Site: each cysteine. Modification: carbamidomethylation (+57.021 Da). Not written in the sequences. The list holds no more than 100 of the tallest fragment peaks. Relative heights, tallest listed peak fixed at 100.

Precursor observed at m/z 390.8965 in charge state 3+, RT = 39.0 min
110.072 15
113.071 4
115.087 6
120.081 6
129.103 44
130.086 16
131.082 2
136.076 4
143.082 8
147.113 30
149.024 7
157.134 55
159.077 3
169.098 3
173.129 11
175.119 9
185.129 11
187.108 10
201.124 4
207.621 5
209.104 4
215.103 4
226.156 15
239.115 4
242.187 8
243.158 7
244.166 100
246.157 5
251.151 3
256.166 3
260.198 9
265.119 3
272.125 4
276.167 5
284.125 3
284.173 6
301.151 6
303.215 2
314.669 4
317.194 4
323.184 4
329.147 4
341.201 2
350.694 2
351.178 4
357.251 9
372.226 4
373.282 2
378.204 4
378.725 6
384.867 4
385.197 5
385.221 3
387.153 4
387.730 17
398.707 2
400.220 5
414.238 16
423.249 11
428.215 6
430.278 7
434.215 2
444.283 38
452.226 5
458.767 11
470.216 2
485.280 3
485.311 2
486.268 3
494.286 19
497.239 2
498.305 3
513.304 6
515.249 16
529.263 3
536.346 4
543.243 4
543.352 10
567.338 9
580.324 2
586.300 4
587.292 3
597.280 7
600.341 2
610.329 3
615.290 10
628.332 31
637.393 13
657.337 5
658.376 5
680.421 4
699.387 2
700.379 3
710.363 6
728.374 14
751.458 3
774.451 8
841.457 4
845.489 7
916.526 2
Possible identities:
1. IKGDVDVSLPK | 99%
PTMs: none
Monoisotopic mass: 1169.6656 Da
Share of listed intensity explained: 42%
Backbone bonds with an ion: 8 of 10
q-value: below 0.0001
Taxon: Cricetulus griseus
Stretches of unproven order: I1-K2, G3-D4
Assigned peaks:
- 129.103: y1-H2O+
- 130.086: y1-NH3+
- 147.113: y1+
- 207.621: b4++
- 226.156: y2-H2O+
- 242.187: b2+
- 244.166: y2+
- 272.125: internal GDV
- 301.151: internal KGD
- 314.669: b6++
- 357.251: y3+
- 385.221: precursor-NH3+++
- 387.153: internal GDVD
- 400.220: internal KGDV
- 414.238: b4+
- 444.283: y4+
- 485.311: a5+
- 513.304: b5+
- 543.352: y5+
- 600.341: a6+
- 628.332: b6+
- 658.376: y6+

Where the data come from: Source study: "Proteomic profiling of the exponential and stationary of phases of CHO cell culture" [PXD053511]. The sample under study is from Cricetulus griseus. Experimental condition: strain: CHO-K1GS (non-antibody producing); material: cell pellet; medium: CD FortiCHO with 4 mM L-glutamine; treatment: cycloheximide before harvest; dose: 100 µg/ml for 5 min; time: 96 h (exponential phase). Digested with trypsin. Acquired on Orbitrap Eclipse with HCD.